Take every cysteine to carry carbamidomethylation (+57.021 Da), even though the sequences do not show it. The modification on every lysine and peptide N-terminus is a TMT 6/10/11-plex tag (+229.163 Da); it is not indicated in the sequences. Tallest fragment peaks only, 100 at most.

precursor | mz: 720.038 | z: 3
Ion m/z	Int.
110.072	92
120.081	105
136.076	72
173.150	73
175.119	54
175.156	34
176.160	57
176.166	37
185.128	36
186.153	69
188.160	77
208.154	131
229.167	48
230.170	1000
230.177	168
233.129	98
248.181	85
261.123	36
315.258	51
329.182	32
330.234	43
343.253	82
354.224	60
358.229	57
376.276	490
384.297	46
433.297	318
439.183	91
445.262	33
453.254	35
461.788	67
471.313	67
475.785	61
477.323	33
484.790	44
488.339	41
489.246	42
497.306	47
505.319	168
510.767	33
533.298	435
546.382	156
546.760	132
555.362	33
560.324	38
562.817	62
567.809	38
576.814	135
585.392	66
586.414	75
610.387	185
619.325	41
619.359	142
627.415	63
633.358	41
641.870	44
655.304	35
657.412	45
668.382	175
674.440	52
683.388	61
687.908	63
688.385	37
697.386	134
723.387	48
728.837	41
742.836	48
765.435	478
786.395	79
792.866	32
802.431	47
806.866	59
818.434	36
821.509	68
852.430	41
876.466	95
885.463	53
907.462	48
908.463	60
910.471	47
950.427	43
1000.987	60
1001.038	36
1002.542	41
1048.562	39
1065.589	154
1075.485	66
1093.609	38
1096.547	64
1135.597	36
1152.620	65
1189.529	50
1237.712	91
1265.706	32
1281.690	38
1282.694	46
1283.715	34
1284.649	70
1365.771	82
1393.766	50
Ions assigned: y1 +K = 376.276, y2 +G = 433.297, y3 +I = 546.382, y4 +Q = 674.440, y5 +F = 821.509, b1 +Q = 358.229, b2 +S = 445.262, b4 +SS = 619.325, b7++ +SRD = 489.246, b8++ +D = 546.760, b11++ +NMF = 742.836, b12++ +Q = 806.866, y4-NH3 = 657.412, b8-NH3 = 1075.485, b9-NH3 = 1189.529, a1 = 330.234, imm F = 120.081, intact tag = 230.170
Proposed peptides: {"QSSSSRDDNMFQIGK": "99%"}
Modified residues: only the fixed ones
Chemical formula: C84[13C]8H150N24[15N]2O31S
Theoretical neutral mass: 2157.0890 Da
Intensity explained: 31%
Cleavages seen: 10 of 14
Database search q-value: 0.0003
Source protein: Activated RNA polymerase II transcriptional coactivator p15 (SUB1, P53999)
Taxon: Homo sapiens
Precursor neutral mass: 2157.092 Da

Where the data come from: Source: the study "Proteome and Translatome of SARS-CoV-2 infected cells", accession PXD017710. Material from Homo sapiens was analysed. Sample conditions: run type: fraction series; material: cells; fraction: 4. Enzyme used for proteolysis: trypsin. Mass spectrometer Q Exactive HF, fragmentation HCD.